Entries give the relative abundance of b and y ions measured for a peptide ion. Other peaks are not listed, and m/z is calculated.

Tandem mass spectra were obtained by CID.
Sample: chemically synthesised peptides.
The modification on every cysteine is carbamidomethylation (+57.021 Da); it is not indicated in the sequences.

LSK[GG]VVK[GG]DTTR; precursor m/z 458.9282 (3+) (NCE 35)
175.119 0.03 y1;
201.123 0.13 b2;
246.624 0.01 y4++;
276.167 0.07 y2;
321.203 0.02 b5++;
367.693 0.92 y5++;
377.214 0.21 y3;
417.227 0.65 y6++;
442.272 0.63 b6++;
443.261 0.17 b3;
466.762 0.06 y7++;
492.241 0.77 y4;
499.785 0.16 b7++;
542.330 0.23 b4;
550.309 0.31 b8++;
587.831 0.86 y8++;
600.833 0.04 b9++;
631.347 1.00 y9++;
641.398 0.33 b5;
734.379 0.12 y5;
833.448 0.03 y6

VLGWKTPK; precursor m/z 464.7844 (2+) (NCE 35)
147.113 0.04 y1;
213.160 0.23 b2;
237.158 0.11 y4++;
244.166 0.10 y2;
270.181 0.04 b3;
345.213 0.11 y3;
358.708 0.37 y6++;
415.250 0.63 y7++;
456.261 0.63 b4;
473.308 0.07 y4;
584.355 0.16 b5;
659.388 0.07 y5;
685.403 0.07 b6;
716.409 1.00 y6;
782.456 0.04 b7;
829.493 0.04 y7

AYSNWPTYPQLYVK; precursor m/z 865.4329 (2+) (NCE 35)
409.245 0.02 y3;
436.183 0.01 b4;
622.262 0.25 b5;
647.845 0.04 y10++;
747.440 0.25 y6;
748.383 0.10 y12++;
910.503 0.04 y7;
983.426 0.08 b8;
1011.551 0.03 y8;
1108.604 1.00 y9;
1294.683 0.06 y10;
1321.621 0.02 b11;
1484.684 0.02 b12;
1583.753 0.03 b13

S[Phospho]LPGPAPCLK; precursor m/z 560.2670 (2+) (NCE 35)
281.090 0.04 b2;
420.228 1.00 y3;
435.164 0.01 b4;
517.280 0.09 y4;
532.217 0.08 b5;
603.254 0.02 b6;
685.370 0.05 y6;
742.392 0.03 y7;
839.444 0.13 y8

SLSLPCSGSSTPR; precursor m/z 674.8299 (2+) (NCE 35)
201.123 0.03 b2;
272.172 0.04 y2;
288.155 0.06 b3;
373.219 0.05 y3;
401.239 0.06 b4;
460.251 0.04 y4;
474.714 0.41 y9++;
498.292 0.01 b5;
531.256 0.11 y10++;
547.283 0.05 y5;
574.772 0.14 y11++;
604.305 0.05 y6;
631.314 0.01 y12++;
658.323 0.04 b6;
691.337 0.03 y7;
851.368 0.02 y8;
889.408 0.02 b9;
948.420 1.00 y9;
976.440 0.02 b10;
1061.504 0.02 y10;
1077.488 0.05 b11;
1148.536 0.07 y11

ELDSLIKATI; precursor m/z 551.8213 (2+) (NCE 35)
233.150 0.19 y2;
243.134 0.11 b2;
273.186 0.03 y5++;
304.187 0.05 y3;
329.729 0.03 y6++;
358.161 0.07 b3;
373.245 0.02 y7++;
400.232 0.02 b7++;
430.758 0.05 y8++;
432.282 1.00 y4;
435.750 0.03 b8++;
445.193 0.09 b4;
486.274 0.65 b9++;
487.300 0.03 y9++;
545.366 0.74 y5;
558.277 0.07 b5;
658.450 0.16 y6;
671.361 0.29 b6;
745.482 0.20 y7;
799.456 0.05 b7;
860.509 0.33 y8;
870.493 0.20 b8;
971.541 0.38 b9;
973.593 0.01 y9

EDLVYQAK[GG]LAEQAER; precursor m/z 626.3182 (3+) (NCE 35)
245.077 0.02 b2;
252.132 0.01 y4++;
304.162 0.06 y2;
316.654 0.02 y5++;
352.172 0.05 y6++;
358.161 0.04 b3;
375.199 0.10 y3;
408.714 0.08 y7++;
457.229 0.03 b4;
503.257 0.18 y4;
529.783 0.16 y8++;
531.267 0.03 b8++;
565.302 0.26 y9++;
587.809 0.02 b9++;
620.293 0.04 b5;
632.300 0.19 y5;
703.337 0.22 y6;
710.863 1.00 y11++;
748.351 0.05 b6;
751.878 0.02 b12++;
760.397 0.19 y12++;
816.421 0.25 y7;
819.388 0.02 b7;
874.452 0.02 y14++

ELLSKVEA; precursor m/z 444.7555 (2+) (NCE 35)
219.098 0.34 y2;
243.134 0.21 b2;
318.166 0.18 y3;
323.692 0.59 y6++;
356.218 0.07 b3;
380.234 0.04 y7++;
400.232 0.10 b7++;
533.293 1.00 y5;
571.345 0.01 b5;
646.377 0.55 y6;
670.413 0.06 b6;
799.456 0.05 b7

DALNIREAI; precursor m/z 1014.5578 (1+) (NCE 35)
414.198 0.02 b4;
488.283 0.02 y4;
527.282 0.02 b5;
601.367 0.02 y5;
683.383 0.06 b6;
715.410 0.01 y6;
812.426 0.04 b7;
828.494 0.02 y7;
883.463 0.05 b8;
899.531 1.00 y8